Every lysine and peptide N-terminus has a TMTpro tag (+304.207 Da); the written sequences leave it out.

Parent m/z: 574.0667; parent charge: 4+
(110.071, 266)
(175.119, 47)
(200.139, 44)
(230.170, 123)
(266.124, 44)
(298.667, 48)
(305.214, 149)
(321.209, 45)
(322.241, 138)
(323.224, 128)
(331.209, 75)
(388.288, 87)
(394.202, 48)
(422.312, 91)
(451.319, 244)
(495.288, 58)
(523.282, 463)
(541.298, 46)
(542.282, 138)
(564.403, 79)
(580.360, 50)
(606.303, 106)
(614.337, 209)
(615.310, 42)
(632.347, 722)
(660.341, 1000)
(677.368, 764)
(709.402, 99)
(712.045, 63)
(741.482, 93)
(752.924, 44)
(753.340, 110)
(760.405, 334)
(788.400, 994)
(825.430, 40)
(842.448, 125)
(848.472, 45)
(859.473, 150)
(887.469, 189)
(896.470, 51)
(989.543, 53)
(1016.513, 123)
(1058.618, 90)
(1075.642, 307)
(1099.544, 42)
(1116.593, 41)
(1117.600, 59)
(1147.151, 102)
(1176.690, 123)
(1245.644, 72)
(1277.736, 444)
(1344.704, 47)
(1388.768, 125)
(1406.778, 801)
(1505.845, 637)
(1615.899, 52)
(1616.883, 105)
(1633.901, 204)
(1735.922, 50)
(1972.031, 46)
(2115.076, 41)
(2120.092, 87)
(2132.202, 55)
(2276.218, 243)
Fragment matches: {"b2": 660.341, "b3": 788.400, "y9": 1406.778, "a2": 632.347, "y10": 1505.845, "b1": 523.282, "y8": 1277.736, "a3": 760.405, "y6": 1075.642, "H immonium": 110.071, "y1": 451.319, "y11": 1633.901, "b4": 887.469, "a4": 859.473, "intact tag": 305.214, "y9-18": 1388.768, "b5": 1016.513, "y7": 1176.690, "y11-17": 1616.883, "y3": 709.402, "y6-17": 1058.618, "a1": 495.288, "y11-18": 1615.899, "y2": 580.360, "y4-17": 848.472, "int(HQ)": 266.124, "b6-18": 1099.544}
Best hit: W[+31.9898]HQVETTPLREEK [probable, 90%]
PTMs: dioxidation on W1
Formula: C89[13C]14H163N23[15N]4O31
Error: +0.8 ppm
Share of listed intensity explained: 68%
Cleavages seen: 10 of 12
Measured neutral mass: 2292.238 Da
Order taken from the database: P8-R10

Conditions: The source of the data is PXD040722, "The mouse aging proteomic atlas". Source organism: Mus musculus. The sample: strain: C57BL/6J; genotype: wild type; mixed in run: ages 6, 15, 24 and 30 months. Peptides were generated by digestion with trypsin. The peptides were measured on Orbitrap Fusion Lumos.